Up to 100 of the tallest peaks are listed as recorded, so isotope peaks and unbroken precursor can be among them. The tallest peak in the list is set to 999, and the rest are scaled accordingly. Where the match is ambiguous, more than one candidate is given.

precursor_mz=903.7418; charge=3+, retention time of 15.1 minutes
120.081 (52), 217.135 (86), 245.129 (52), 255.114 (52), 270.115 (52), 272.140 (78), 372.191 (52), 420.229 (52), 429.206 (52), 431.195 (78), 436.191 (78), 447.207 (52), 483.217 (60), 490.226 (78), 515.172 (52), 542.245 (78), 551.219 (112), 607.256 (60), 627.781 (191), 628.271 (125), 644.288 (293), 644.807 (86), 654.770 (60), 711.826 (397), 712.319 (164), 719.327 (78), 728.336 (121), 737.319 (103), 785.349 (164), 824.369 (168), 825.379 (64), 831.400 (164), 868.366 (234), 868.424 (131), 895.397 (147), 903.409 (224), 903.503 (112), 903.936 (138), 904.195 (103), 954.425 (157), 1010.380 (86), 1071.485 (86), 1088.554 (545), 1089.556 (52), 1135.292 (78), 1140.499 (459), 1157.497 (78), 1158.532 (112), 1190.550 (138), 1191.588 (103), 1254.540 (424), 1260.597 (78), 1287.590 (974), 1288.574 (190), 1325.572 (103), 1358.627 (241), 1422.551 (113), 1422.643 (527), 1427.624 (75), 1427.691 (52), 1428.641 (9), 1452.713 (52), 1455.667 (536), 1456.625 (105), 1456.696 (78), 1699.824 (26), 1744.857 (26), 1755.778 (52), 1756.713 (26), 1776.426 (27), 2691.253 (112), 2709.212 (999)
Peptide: DRPNPSTGEWFPAPFDASSVDNM[Oxidation]R [secure]
Monoisotopic mass: 2708.1925 Da | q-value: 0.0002 | Precursor neutral mass: 2708.204 Da
Labelled peaks:
120.081 → imm F
217.135 → int FP-CO
245.129 → int FP
272.140 → b2
431.195 → int APFD
436.191 → y3
551.219 → y4
627.781 → y11++
644.288 → b11++
654.770 → y12-NH3++
711.826 → y13++
719.327 → y6-H2O
728.336 → b13++
737.319 → y6
785.349 → y14++
824.369 → y7
825.379 → y7 isotope
831.400 → y8-CH4SO
895.397 → y8
954.425 → b9
1071.485 → b20-NH3++
1140.499 → b10
1157.497 → y10
1190.550 → y11-CH4SO
1254.540 → y11
1287.590 → b11
1288.574 → y23-H2O++
1325.572 → y12
1358.627 → y13-CH4SO
1422.643 → y13
1455.667 → b13
1755.778 → y15
2709.212 → prec

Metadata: Sampled organism(s): Arabidopsis thaliana. Digestion: trypsin. Acquisition was done on TripleTOF 5600.